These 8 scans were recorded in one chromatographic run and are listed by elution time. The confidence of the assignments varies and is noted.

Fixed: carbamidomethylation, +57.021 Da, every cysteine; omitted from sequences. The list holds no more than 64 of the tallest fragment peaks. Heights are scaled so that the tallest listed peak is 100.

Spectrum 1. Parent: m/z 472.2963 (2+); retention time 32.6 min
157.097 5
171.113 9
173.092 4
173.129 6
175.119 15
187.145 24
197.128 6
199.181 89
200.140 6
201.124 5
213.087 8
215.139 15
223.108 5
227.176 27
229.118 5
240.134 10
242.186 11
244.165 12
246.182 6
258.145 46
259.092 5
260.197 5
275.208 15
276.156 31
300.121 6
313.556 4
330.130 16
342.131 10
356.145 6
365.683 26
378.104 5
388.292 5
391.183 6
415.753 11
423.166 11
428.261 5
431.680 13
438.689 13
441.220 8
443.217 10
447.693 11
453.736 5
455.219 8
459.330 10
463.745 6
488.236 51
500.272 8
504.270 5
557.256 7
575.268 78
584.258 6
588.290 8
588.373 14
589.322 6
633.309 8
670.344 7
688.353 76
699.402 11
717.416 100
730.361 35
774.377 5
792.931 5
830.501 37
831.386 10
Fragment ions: {"717.416": "y(6)", "199.181": "a(2)", "830.501": "y(7)", "227.176": "b(2)", "330.130": "EEA internal", "275.208": "y(2)", "588.373": "y(5)", "415.753": "y(7)^2", "699.402": "y(6)-H2O", "443.217": "IEEA internal", "459.330": "y(4)", "388.292": "y(3)"}
Sequences that fit:
#1 IIEEALKK (prob. 0.95)
Species: Aquifex aeolicus | Measured neutral mass: 942.578 Da | Order taken from the database: none
Apparently also in the isolation window: SGIISPDEK [z=2] - b(3) 258.145, y(2) 276.156, y(3) 391.183, y(4) 488.236, y(5) 575.268, b(7) 670.344, y(6) 688.353

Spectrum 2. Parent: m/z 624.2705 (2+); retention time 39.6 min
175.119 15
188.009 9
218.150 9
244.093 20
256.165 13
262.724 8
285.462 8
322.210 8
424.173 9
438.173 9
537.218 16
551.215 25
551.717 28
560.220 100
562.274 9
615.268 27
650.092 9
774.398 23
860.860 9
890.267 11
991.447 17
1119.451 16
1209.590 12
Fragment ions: nothing assigned
Sequences that fit: no confident match
Measured neutral mass: 1246.526 Da

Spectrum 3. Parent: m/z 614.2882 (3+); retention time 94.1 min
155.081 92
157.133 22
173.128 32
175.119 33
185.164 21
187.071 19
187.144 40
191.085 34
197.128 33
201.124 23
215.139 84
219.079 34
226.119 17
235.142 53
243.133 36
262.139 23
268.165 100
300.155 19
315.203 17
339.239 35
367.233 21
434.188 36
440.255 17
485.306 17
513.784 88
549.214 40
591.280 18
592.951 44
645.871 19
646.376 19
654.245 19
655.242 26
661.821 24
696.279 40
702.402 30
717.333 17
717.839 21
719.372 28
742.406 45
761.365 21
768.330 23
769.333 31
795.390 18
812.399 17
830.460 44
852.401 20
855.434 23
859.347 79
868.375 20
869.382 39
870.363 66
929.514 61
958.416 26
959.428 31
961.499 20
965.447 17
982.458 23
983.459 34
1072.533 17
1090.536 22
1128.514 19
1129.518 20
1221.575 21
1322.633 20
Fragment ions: {"155.081": "b(2)-CH4SO", "592.951": "precursor-CH4SO^3", "191.085": "a(2)", "219.079": "b(2)", "719.372": "y(5)", "661.821": "y(10)^2", "1090.536": "y(8)", "717.839": "y(11)-NH3^2 13C", "761.365": "y(12)^2", "1221.575": "y(9)", "961.499": "y(7)", "1322.633": "y(10)", "591.280": "y(4)", "717.333": "y(11)-NH3^2", "1072.533": "y(8)-H2O"}
Sequences that fit:
#1 M[Oxidation]ATAQTMEELKEWEK (prob. 0.90)
Species: Aquifex aeolicus | Measured neutral mass: 1839.843 Da | Order taken from the database: M1-A2, A4-Q5, E9-L10, E12-K15

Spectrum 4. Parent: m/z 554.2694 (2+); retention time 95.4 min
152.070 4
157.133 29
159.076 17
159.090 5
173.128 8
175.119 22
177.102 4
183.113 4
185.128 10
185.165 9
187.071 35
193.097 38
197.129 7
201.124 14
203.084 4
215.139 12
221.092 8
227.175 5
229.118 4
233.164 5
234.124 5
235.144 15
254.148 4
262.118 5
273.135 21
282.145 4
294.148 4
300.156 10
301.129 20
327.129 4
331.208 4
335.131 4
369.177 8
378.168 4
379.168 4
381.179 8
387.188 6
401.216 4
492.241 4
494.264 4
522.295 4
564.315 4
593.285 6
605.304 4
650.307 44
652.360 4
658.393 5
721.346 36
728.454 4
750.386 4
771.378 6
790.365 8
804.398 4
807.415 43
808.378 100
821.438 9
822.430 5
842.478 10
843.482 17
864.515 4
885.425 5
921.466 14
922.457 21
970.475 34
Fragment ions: {"808.378": "y(7)", "650.307": "y(5)", "721.346": "y(6)", "187.071": "b(2)", "157.133": "AL-CO internal", "175.119": "y(1)", "159.076": "a(2)", "201.124": "LS internal", "921.466": "y(8)", "185.128": "AL internal", "300.156": "b(3)", "369.177": "b(4)-H2O", "173.128": "LS-CO internal", "790.365": "y(7)-H2O", "593.285": "y(4)", "387.188": "b(4)", "159.090": "immonium W", "183.113": "LS-H2O internal", "492.241": "y(3)", "282.145": "b(3)-H2O"}
Sequences that fit:
#1 DALSAGTMWR (prob. 0.90)
Species: Aquifex aeolicus | Measured neutral mass: 1106.524 Da | Order taken from the database: D1-A2, M8-W9

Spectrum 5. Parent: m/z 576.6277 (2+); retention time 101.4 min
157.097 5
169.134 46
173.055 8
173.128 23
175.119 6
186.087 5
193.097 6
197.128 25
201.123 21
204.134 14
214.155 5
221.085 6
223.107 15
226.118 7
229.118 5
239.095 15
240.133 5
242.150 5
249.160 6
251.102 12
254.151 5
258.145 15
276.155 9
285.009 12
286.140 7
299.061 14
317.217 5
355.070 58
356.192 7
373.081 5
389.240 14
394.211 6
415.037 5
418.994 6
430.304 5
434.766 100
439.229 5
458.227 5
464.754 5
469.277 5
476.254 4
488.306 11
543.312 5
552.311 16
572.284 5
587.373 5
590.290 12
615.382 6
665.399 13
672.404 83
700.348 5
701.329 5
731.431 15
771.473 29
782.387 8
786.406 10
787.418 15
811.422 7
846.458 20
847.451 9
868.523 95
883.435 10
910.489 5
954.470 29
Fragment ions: nothing assigned
Sequences that fit: no peptide assigned
Measured neutral mass: 1151.241 Da

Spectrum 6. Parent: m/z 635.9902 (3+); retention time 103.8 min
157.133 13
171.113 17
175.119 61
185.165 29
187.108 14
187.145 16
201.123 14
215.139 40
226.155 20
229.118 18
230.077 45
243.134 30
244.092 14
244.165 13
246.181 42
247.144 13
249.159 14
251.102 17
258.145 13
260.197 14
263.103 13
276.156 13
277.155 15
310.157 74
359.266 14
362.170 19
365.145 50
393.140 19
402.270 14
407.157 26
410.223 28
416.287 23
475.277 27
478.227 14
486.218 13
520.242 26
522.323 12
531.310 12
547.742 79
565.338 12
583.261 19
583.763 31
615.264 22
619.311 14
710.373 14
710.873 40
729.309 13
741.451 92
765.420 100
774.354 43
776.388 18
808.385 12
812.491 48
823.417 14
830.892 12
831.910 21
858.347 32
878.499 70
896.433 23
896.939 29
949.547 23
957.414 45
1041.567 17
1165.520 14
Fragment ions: nothing assigned
Sequences that fit: no peptide assigned
Measured neutral mass: 1904.949 Da

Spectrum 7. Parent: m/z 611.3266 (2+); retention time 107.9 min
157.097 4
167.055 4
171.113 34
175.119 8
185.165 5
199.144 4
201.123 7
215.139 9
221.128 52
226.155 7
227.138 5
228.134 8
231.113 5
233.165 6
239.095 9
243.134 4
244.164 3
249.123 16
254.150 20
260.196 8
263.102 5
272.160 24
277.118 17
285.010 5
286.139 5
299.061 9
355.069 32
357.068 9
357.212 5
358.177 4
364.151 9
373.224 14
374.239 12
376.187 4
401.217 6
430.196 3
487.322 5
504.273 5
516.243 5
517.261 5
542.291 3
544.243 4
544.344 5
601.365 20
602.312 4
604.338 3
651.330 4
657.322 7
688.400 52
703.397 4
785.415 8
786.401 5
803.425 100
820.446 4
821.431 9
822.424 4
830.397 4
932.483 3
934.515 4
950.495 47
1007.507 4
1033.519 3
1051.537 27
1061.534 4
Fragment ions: nothing assigned
Sequences that fit: unidentified
Measured neutral mass: 1220.639 Da

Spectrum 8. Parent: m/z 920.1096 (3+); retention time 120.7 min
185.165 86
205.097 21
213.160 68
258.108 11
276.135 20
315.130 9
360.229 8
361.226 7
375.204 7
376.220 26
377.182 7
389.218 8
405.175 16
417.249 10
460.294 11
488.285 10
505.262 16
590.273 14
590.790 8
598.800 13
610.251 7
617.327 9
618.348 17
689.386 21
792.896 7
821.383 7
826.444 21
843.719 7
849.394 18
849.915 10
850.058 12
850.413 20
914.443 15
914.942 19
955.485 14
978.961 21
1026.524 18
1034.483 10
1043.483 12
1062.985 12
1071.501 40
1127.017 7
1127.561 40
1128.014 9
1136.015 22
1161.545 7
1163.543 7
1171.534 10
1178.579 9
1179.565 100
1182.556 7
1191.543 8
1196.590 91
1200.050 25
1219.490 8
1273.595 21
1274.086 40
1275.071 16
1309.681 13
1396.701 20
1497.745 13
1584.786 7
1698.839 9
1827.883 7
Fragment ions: nothing assigned
Sequences that fit: unassigned
Measured neutral mass: 2757.307 Da

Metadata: Source organism: Aquifex aeolicus. The sample: strain: VF5; material: cells; medium: SME mineral medium with thiosulfate under H2/CO2; time: late exponential phase; extract: total protein extract (5% SDS), S-Trap digestion. Protein cleavage by trypsin. Peptides were fragmented with HCD and the spectra were recorded on Q Exactive.